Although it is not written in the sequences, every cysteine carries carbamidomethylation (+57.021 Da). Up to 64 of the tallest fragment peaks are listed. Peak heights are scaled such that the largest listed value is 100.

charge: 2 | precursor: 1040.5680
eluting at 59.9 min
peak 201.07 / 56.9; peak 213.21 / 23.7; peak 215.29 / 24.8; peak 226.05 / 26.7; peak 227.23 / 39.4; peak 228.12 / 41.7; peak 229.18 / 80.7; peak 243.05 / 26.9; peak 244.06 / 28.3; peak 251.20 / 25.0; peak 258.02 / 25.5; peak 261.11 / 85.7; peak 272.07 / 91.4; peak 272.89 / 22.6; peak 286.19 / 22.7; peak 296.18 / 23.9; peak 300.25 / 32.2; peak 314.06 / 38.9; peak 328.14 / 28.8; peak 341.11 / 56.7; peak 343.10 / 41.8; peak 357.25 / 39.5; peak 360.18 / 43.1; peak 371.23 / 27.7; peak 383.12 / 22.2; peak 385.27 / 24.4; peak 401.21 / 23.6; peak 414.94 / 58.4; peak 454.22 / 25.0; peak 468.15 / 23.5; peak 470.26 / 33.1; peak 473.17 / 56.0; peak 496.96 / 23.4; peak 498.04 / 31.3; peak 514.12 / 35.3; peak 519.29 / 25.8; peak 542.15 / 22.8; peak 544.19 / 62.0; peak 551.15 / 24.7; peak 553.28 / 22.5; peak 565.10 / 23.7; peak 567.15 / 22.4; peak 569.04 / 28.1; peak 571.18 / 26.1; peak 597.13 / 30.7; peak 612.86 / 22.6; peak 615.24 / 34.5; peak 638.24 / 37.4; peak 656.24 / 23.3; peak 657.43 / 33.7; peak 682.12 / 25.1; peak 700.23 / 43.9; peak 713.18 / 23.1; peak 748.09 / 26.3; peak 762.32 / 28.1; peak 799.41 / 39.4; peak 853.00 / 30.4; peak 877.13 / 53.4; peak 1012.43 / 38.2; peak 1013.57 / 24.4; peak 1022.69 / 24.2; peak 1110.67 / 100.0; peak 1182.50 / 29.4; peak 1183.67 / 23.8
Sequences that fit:
1. VDGLETIQNPENILALVNK - 0.99
Modifications: none; Formula: C91H154N24O31; Theoretical neutral mass: 2079.1212 Da; Precursor error: +0.1 ppm; Intensity explained: 30%; Bonds covered: 12 of 18; From protein: Putative carboxypeptidase YodJ (yodJ, O34866); Protein positions: 74-92; Protein's organism: Bacillus subtilis; Residues the ladder does not order: V1-G3, I7-Q8, E11-I13, N18-K19
Fragment matches: 261.11 y2 +NK, 360.18 y3 +V, 473.17 y4 +L, 544.19 y5 +A, 657.43 y6 +L, 1013.57 y9 +ENI, 1110.67 y10 +P, 612.86 y11++ +N, 272.07 b3 +VDG, 385.27 b4 +L, 514.12 b5 +E, 615.24 b6 +T, 243.05 y2-H2O, 244.06 a3 or y2-NH3

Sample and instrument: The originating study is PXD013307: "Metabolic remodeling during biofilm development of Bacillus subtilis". The sample derives from Bacillus subtilis subsp. subtilis NCIB 3610 = ATCC 6051 = DSM 10. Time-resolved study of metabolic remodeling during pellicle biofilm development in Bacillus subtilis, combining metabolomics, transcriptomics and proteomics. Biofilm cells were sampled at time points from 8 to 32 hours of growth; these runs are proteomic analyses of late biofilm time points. The proteins were cleaved with trypsin. Dissociation method: HCD. The fragment scans are low resolution (about ±0.5 m/z).